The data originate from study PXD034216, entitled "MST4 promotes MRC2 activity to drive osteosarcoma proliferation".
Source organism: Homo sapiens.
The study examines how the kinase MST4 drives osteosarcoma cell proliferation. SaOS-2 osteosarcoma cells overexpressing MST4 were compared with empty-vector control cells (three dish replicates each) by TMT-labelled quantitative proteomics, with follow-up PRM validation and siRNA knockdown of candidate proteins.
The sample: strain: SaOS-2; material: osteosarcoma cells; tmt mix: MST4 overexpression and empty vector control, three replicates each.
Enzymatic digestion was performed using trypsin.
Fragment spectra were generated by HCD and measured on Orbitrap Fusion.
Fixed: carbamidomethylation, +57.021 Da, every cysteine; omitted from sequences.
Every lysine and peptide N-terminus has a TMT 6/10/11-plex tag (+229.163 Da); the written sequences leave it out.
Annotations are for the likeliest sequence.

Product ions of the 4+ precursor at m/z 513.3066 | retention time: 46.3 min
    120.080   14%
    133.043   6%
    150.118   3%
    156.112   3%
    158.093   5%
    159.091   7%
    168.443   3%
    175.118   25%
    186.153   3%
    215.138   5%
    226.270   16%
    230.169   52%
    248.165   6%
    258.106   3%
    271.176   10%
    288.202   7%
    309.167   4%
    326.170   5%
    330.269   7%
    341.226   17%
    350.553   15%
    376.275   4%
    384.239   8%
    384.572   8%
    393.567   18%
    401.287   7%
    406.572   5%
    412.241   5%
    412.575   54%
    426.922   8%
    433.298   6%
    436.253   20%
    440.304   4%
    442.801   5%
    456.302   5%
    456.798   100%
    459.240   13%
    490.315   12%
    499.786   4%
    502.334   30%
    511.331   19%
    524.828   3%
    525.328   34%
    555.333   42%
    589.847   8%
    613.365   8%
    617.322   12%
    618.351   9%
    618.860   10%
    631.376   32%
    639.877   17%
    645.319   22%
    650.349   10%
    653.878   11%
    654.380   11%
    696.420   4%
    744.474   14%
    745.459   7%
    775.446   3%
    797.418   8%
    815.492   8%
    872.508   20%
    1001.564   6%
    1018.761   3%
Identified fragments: [(175.118, "y1"), (288.202, "y2"), (401.287, "y3"), (502.334, "y4"), (631.376, "y5"), (815.492, "y7"), (872.508, "y8"), (1001.564, "y9"), (440.304, "b2"), (555.333, "b3"), (456.798, "b4++"), (525.328, "b5++"), (350.553, "b5+++"), (589.847, "b6++"), (393.567, "b6+++"), (618.351, "b7++"), (412.575, "b7+++"), (653.878, "b8++"), (436.253, "b8+++"), (158.093, "y1-NH3"), (271.176, "y2-NH3"), (613.365, "y5-H2O"), (215.138, "int TL"), (258.106, "int EGA"), (230.169, "intact tag"), (654.380, "b8++ M+1")]
Ranked matches:
1) PLDKHEGALETLLR - high, 99%
Modified residues: only the fixed ones | Molecular formula: C86[13C]8H158N22[15N]2O26 | Calculated mass: 2049.1988 Da | Explained intensity: 64%